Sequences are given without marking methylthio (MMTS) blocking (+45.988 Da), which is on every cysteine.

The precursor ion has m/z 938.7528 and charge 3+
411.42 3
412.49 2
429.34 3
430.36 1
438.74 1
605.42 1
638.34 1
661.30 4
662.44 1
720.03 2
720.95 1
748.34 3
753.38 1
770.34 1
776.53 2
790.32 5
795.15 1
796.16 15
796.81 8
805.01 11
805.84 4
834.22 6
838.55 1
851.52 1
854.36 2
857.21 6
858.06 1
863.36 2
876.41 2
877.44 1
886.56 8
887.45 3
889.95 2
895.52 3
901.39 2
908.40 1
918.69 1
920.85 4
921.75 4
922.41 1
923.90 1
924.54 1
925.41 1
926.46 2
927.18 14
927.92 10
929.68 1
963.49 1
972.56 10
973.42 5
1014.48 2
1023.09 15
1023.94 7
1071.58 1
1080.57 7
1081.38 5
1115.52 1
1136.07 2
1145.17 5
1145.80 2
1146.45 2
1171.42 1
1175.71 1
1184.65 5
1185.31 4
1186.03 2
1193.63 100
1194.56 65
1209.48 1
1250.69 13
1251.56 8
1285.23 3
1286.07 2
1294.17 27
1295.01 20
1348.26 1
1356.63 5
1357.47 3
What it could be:
  LNSNPEDTATYGLNDFADKSPEEMR	99%
Modifications: none
Elemental formula: C118H180N32O46S
Calculated mass: 2813.2450 Da
Mass error: -3.0 ppm
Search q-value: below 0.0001
Precursor neutral mass: 2813.237 Da
Fragment ions:
429.34	b4
430.36	b4 isotope
661.30	y5
662.44	y5 isotope
720.03	y12++
748.34	y6
796.16	y21+++ or y14-H2O++
805.01	y14++
834.22	y22+++
876.41	y7
877.44	y7 isotope
886.56	y15++
927.92	y16-H2O++
972.56	y17++
1023.09	y18++
1080.57	y19++
1145.17	y20++
1184.65	y21-H2O++
1193.63	y21++
1250.69	y22++
1285.23	y23-H2O++
1294.17	y23++

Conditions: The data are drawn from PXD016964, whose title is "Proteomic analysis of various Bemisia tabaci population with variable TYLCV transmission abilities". The sample material stems from Bemisia tabaci. Experimental condition: material: whole adult insects; medium: cotton seedlings. enzyme=trypsin. The instrument was LTQ Orbitrap Velos. Low-resolution MS/MS; allow 0.5 m/z on fragment masses.